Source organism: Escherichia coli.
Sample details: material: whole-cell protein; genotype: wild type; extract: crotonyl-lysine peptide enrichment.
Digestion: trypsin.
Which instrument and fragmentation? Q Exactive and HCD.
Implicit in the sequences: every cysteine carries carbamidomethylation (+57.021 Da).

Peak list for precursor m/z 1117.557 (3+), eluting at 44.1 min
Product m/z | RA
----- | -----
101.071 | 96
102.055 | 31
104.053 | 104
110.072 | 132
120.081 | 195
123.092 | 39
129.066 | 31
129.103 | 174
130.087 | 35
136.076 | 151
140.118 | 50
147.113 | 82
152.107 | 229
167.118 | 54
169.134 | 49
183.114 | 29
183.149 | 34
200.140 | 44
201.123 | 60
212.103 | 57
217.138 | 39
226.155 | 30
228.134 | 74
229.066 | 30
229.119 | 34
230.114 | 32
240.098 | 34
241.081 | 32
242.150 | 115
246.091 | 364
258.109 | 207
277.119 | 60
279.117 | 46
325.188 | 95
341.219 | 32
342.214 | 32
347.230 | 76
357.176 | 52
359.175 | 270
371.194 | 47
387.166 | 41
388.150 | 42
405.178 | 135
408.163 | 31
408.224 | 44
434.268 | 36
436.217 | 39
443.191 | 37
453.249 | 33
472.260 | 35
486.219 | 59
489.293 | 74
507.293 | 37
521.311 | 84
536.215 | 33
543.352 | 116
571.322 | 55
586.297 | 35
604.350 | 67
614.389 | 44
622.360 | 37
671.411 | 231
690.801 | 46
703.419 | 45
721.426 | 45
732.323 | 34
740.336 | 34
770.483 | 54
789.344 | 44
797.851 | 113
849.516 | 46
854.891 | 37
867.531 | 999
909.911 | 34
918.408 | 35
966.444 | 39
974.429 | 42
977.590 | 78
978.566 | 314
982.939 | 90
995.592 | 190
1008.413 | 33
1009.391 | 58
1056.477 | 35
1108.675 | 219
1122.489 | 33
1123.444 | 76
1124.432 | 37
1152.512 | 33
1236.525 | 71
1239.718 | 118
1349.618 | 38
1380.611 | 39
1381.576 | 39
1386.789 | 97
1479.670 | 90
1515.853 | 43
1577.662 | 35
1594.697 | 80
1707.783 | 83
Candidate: MNIINGGEHADNNVDIQEFMIQPVGAK[+68.0262]TVK
Est. probability: 90%
Formula: C145H232N40O47S2 | Theoretical neutral mass: 3349.6435 Da | Explained intensity: 79% | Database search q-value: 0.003 | Source protein: Enolase (eno, P0A6Q1) | Position in protein: 151-180 | Neutral mass: 3349.649 Da | Specificity: one end was not made by the enzyme
Assignments: 147.11 -> y1 | 347.23 -> y3 | 543.35 -> y4 | 614.39 -> y5 | 671.41 -> y6 | 770.48 -> y7 | 867.53 -> y8 | 434.27 -> y8²⁺ | 995.59 -> y9 | 1108.68 -> y10 | 1239.72 -> y11 | 1386.79 -> y12 | 246.09 -> b2 | 359.18 -> b3 | 472.26 -> b4 | 586.30 -> b5 | 966.44 -> b9 | 1152.51 -> b11 | 1380.61 -> b13 | 690.80 -> b13²⁺ | 1479.67 -> b14 | 740.34 -> b14²⁺ | 1594.70 -> b15 | 797.85 -> b15²⁺ | 1707.78 -> b16 | 982.94 -> b18²⁺ | 1056.48 -> b19²⁺ | 129.10 -> y1-H2O | 130.09 -> y1-NH3 | 849.52 -> y8-H2O | 977.59 -> y9-H2O | 978.57 -> y9-NH3 | 489.29 -> y9-H2O²⁺ | 229.07 -> b2-NH3 | 1577.66 -> b15-NH3 | 789.34 -> b15-NH3²⁺ | 909.91 -> b17-NH3²⁺ | 974.43 -> b18-NH3²⁺ | 129.07 -> internal-GA | 183.11 -> internal-TV-H2O | 200.14 -> internal-NI-CO | 201.12 -> internal-TV | 228.13 -> internal-NI | 229.12 -> internal-DI | 230.11 -> internal-QE-CO | 240.10 -> internal-QE-H2O | 242.15 -> internal-IQ | 258.11 -> internal-QE | 277.12 -> internal-EF | 279.12 -> internal-FM | 325.19 -> internal-QPV | 341.22 -> internal-NII | 357.18 -> internal-DIQ | 371.19 -> internal-IQE | 387.17 -> internal-QEF-H2O | 405.18 -> internal-QEF | 443.19 -> internal-DNNV | 486.22 -> internal-DIQE | 521.31 -> internal-PVGAK[+68.0262] | 536.22 -> internal-QEFM | 622.36 -> internal-PVGAK[+68.0262]T | 101.07 -> Imm-Q | 102.06 -> Imm-E | 104.05 -> Imm-M | 110.07 -> Imm-H | 120.08 -> Imm-F